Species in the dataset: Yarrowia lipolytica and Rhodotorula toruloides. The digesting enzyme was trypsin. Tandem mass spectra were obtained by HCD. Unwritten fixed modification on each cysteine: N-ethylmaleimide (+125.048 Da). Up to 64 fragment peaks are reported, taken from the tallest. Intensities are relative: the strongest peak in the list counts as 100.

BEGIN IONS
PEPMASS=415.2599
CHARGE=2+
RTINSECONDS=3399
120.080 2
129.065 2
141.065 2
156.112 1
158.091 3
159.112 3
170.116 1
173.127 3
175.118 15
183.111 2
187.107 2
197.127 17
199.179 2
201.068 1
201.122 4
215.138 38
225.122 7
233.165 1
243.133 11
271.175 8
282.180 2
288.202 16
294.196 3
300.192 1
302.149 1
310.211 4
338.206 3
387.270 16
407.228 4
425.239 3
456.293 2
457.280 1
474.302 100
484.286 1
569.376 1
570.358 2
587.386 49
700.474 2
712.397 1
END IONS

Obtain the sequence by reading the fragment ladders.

With a charge of 2+, the precursor at m/z 415.2599 amounts to 828.505 Da as a neutral molecule.

From a start of water plus a proton (19.018), the y ions read from the C-terminal end:
y1 175.118: +156.100 = R
y2 288.202: +113.084 = L/I
y3 387.270: +99.068 = V
y4 474.302: +87.032 = S
y5 587.386: +113.084 = L/I
y6 700.474: +113.088 = L/I
Remaining mass between the last y ion and MH+: 129.04 = E

Calculated mass 828.507 Da; matched peptide ELISVLR. The masses do not tell L from I, so that choice is not read from the ladders.

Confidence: very strong, 99%
Annotated peaks:
474.302  y_4+
587.386  y_5+
215.138  a_2+
288.202  y_2+
387.270  y_3+
175.118  y_1+
243.133  b_2+
271.175  y_2-NH3+
225.122  b_2-H2O+
201.122  internal-IS
294.196  y_5++
159.112  internal-SV-CO
338.206  b_3-H2O+
425.239  b_4-H2O+
173.127  internal-IS-CO
158.091  y_1-NH3+
187.107  internal-SV
700.474  y_6+
183.111  internal-IS-H2O
456.293  y_4-H2O+
282.180  internal-ISV-H2O
570.358  y_5-NH3+
569.376  y_5-H2O+
457.280  y_4-NH3+
300.192  internal-ISV